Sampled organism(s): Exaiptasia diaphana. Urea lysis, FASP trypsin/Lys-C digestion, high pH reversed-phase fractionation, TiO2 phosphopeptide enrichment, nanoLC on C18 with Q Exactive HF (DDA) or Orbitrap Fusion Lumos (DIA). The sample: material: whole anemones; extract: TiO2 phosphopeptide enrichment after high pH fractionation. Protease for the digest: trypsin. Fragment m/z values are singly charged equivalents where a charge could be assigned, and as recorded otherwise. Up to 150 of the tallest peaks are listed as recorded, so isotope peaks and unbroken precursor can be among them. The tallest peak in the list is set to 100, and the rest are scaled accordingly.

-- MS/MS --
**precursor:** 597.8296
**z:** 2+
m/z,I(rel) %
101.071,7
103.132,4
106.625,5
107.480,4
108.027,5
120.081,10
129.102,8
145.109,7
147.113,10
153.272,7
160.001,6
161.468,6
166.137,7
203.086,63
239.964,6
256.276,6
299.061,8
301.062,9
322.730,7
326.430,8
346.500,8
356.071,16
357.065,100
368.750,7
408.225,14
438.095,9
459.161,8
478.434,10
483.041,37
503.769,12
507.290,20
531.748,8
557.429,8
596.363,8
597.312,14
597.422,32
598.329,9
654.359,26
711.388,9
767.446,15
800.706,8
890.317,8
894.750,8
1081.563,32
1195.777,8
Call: LGQELFVFNK, confident, 99%
PTMs: none | Molecular formula: C57H87N13O15 | Calculated mass: 1193.6445 Da | Precursor mass error: +0.2 ppm | Intensity explained: 25% | Precursor neutral mass: 1193.645 Da | Residues whose order the peaks leave open: G2-E4, F8-N9
Ions assigned: 1081.563 y9; 654.359 y5; 507.290 y4; 767.446 y6; 408.225 y3; 503.769 y8-H2O 2+; 147.113 y1; 120.081 imm. F; 129.102 y1-H2O; 101.071 imm. Q